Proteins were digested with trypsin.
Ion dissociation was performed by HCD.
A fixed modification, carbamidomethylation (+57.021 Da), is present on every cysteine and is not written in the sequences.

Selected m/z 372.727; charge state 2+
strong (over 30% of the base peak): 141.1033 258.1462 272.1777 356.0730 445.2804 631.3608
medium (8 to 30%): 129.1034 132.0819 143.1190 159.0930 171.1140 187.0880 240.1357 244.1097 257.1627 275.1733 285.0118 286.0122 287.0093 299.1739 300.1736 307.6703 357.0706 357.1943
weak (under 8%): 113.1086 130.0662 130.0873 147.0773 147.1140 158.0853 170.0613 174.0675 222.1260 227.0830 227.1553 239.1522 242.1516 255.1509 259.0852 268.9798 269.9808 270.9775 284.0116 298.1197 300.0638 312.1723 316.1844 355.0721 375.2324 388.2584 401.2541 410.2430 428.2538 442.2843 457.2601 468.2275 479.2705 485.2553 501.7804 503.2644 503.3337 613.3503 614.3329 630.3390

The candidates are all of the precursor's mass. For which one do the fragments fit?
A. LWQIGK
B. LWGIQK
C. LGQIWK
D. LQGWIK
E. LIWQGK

Choose B, LWGIQK. The matched b and y ions number 5 for A, 8 for B, 5 for C, 6 for D and 3 for E.

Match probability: 95%
Assigned peaks:
445.2804: y4
631.3608: y5
272.1777: a2
258.1462: y2-NH3
275.1733: y2
257.1627: y2-H2O
159.0930: imm(W)
300.1736: b2
357.1943: b3
299.1739: internal GIQ
171.1140: internal GI
129.1034: y1-H2O
244.1097: internal WG
143.1190: internal GI-CO
307.6703: y5-NH3^2
147.1140: y1
388.2584: y3
485.2553: internal WGIQ
614.3329: y5-NH3
130.0873: y1-NH3
242.1516: internal IQ
428.2538: y4-NH3
316.1844: y5^2